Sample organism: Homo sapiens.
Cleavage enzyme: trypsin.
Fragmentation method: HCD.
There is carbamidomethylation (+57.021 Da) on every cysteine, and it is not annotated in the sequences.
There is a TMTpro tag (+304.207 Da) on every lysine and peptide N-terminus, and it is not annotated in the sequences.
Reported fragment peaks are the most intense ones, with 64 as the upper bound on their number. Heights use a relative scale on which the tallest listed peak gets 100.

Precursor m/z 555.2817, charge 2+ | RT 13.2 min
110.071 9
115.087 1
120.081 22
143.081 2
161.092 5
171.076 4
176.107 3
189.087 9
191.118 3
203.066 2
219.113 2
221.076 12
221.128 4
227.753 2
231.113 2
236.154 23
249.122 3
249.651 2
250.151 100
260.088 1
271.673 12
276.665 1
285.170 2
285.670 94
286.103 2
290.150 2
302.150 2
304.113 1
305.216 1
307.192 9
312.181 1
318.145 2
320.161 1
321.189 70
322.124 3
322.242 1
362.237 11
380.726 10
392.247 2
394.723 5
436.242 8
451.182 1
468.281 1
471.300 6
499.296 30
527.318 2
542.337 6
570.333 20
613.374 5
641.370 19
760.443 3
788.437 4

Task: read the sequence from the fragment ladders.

Taking the precursor at m/z 555.2817 with its charge of 2+, we get a neutral mass of 1108.549 Da.

The b series is read from the N-terminus and starts from a proton (1.007):
b1 362.237: +361.230 = G with the terminal +304.21
b2 499.296: +137.059 = H
b3 570.333: +71.037 = A
b4 641.370: +71.037 = A
b5 788.437: +147.067 = F
From the last b ion to the whole peptide (MH+ - H2O): 303.11 = a gap, left open

Partial sequence: GHAAF(303.11 Da).

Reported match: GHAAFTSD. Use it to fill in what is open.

303.11 = TSD (calculated 303.107)
Calculated mass 1108.547 Da; observed 1108.549 Da.

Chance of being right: 99%
Matched peaks: 110.071 Imm-H, 115.087 internal AA-CO, 120.081 Imm-F, 143.081 internal AA, 161.092 internal TS-CO, 171.076 internal TS-H2O, 189.087 internal TS, 191.118 internal AF-CO, 203.066 y2-H2O, 219.113 internal AF, 221.076 y2, 221.128 internal FT-CO, 231.113 internal FT-H2O, 249.122 internal FT, 290.150 internal AAF, 302.150 internal AFT-H2O, 304.113 y3-H2O, 305.216 whole tag, 312.181 b4-H2O²⁺, 320.161 internal AFT, 321.189 b4²⁺, 322.124 y3, 362.237 b1, 394.723 b5²⁺, 436.242 b6-H2O²⁺, 451.182 y4-H2O, 471.300 a2, 499.296 b2, 542.337 a3, 570.333 b3, 613.374 a4, 641.370 b4, 760.443 a5, 788.437 b5